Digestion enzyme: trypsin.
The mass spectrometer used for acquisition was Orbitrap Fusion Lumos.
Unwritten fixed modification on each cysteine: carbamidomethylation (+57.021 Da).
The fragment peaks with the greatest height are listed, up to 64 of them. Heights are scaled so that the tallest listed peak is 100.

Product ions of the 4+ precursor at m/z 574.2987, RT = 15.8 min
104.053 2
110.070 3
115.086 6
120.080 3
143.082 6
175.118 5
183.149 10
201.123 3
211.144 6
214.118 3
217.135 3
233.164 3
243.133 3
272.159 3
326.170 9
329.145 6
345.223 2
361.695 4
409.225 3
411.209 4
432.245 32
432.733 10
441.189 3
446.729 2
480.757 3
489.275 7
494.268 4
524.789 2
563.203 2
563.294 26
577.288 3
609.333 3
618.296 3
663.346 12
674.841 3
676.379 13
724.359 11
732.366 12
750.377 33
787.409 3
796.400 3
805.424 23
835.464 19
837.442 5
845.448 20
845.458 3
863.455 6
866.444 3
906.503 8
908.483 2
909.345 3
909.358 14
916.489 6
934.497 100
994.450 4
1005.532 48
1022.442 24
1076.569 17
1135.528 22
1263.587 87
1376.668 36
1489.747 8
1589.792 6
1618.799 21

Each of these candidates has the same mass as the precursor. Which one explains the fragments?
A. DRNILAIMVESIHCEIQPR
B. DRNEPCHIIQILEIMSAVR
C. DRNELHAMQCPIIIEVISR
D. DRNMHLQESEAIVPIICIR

Answer: B, DRNEPCHIIQILEIMSAVR. The b and y ion matches total 1 for A, 13 for B, 1 for C and 1 for D.

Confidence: 99%
Peak assignments: 104.053 = Imm-M | 110.070 = Imm-H | 175.118 = y1 | 345.223 = y3 | 563.294 = y5 | 676.379 = y6 | 787.409 = y7-H2O | 805.424 = y7 | 866.444 = b14^2+ | 909.358 = b7 | 994.450 = a8 | 1022.442 = b8 | 1135.528 = b9 | 1263.587 = b10 | 1376.668 = b11 | 1489.747 = b12 | 1618.799 = b13